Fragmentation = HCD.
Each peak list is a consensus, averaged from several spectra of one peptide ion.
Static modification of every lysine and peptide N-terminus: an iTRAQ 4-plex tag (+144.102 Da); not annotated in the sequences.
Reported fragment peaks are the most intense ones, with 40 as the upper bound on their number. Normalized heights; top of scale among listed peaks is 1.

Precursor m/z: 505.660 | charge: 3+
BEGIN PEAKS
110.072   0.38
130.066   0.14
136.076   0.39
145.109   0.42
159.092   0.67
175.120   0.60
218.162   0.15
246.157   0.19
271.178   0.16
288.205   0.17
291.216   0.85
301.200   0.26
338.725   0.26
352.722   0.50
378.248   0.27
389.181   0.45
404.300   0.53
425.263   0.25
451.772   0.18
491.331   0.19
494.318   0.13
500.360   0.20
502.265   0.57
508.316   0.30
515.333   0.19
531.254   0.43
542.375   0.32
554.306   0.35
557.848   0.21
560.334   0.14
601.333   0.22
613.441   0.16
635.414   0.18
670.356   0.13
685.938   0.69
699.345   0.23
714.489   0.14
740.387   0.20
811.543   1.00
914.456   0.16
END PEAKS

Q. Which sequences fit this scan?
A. TWKPTLVILR - secure, 99%

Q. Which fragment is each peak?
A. 145.109 [intact tag] | 159.092 [imm. W] | 175.120 [y1] | 218.162 [a1] | 246.157 [b1] | 271.178 [y2-17] | 288.205 [y2] | 352.722 [b3(2+)] | 451.772 [b5(2+)] | 500.360 [y4] | 508.316 [b6(2+)] | 542.375 [y8(2+)] | 557.848 [b7(2+)] | 613.441 [y5] | 635.414 [y9(2+)] | 714.489 [y6] | 811.543 [y7]